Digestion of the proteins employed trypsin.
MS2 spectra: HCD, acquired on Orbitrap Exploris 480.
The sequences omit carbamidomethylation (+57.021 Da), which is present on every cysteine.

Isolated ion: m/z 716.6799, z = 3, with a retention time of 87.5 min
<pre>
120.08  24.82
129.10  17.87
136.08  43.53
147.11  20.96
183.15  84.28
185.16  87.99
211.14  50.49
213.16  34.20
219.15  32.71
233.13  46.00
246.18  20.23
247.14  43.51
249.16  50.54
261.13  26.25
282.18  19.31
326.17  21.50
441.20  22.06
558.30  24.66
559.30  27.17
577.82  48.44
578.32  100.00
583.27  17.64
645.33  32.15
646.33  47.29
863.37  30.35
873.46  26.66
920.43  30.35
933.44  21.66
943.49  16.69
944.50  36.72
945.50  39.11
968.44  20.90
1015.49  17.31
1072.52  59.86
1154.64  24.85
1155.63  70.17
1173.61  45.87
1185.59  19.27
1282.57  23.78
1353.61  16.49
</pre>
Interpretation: VIPLDDAAAGYESFDHGAATK (high, 90%)
Chemical formula: C95H142N24O33; Calculated monoisotopic mass: 2147.0171 Da; Share of listed intensity explained: 28%; Bond coverage: 6 of 20; Observed mass: 2147.018 Da; Order taken from the database: V1-I2, P3-L4, D5-A8, G10-E12, S13-T20
Identified fragments:
<pre>
120.08  24.82 imm F
129.10  17.87 y1-H2O
136.08  43.53 imm Y
147.11  20.96 y1
183.15  84.28 unknown
185.16  87.99 a2
211.14  50.49 unknown
213.16  34.20 b2
219.15  32.71 unknown
233.13  46.00 unknown
246.18  20.23 unknown
247.14  43.51 unknown
249.16  50.54 unknown
261.13  26.25 unknown
282.18  19.31 unknown
326.17  21.50 int. PLD
441.20  22.06 int. PLDD
558.30  24.66 unknown
559.30  27.17 unknown
577.82  48.44 unknown
578.32  100.00 unknown
583.27  17.64 int. PLDDAA
645.33  32.15 unknown
646.33  47.29 unknown
863.37  30.35 y17(2+)
873.46  26.66 unknown
920.43  30.35 unknown
933.44  21.66 y9
943.49  16.69 unknown
944.50  36.72 unknown
945.50  39.11 unknown
968.44  20.90 y19(2+)
1015.49  17.31 unknown
1072.52  59.86 unknown
1154.64  24.85 unknown
1155.63  70.17 unknown
1173.61  45.87 unknown
1185.59  19.27 unknown
1282.57  23.78 y12
1353.61  16.49 y13
</pre>